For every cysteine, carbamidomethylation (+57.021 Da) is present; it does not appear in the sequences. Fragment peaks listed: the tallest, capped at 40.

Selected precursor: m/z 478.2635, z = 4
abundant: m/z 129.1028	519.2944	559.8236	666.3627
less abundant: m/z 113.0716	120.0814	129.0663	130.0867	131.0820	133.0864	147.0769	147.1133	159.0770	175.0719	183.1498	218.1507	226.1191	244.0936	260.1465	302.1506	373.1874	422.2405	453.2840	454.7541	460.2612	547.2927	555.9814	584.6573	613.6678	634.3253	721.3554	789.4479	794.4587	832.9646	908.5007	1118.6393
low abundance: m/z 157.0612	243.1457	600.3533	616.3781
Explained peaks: y1 +K at 147.1133, y2 +A at 218.1507, y4 +GF at 422.2405, y5 +P at 519.2944, y6 +F at 666.3627, y7 +K at 794.4587, y8 +N at 908.5007, y8²⁺ at 454.7541, y10 +PL at 1118.6393, y10²⁺ at 559.8236, y14²⁺ at 789.4479, y15²⁺ +S at 832.9646, y16³⁺ +S at 584.6573, y17³⁺ +S at 613.6678, b2 +AS at 159.0770, y1-H2O at 129.1028, y1-NH3 at 130.0867, a2 at 131.0820, SS-CO internal at 147.0769, SS-H2O internal at 157.0612, SS internal at 175.0719, NK internal at 243.1457, FPG internal at 302.1506, PGFA internal at 373.1874, PLNK internal at 453.2840, SMKI internal at 460.2612, PLNKF internal at 600.3533, Imm-F at 120.0814
Match: ASSSSMKIPLNKFPGFAK, probability 99%
Calculated mass: 1909.0132 Da
Precursor error: +6.1 ppm
Bond coverage: 12 of 17
From protein: Sorting nexin-9 (SNX9, Q9Y5X1)
Position in protein: 196-213
Protein's organism: Homo sapiens
Observed mass: 1909.025 Da
Stretches of unproven order: S5-I8, P9-L10, G15-F16

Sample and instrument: The specimen is from Homo sapiens. The enzyme used for digestion was trypsin. Method used for fragmentation: HCD.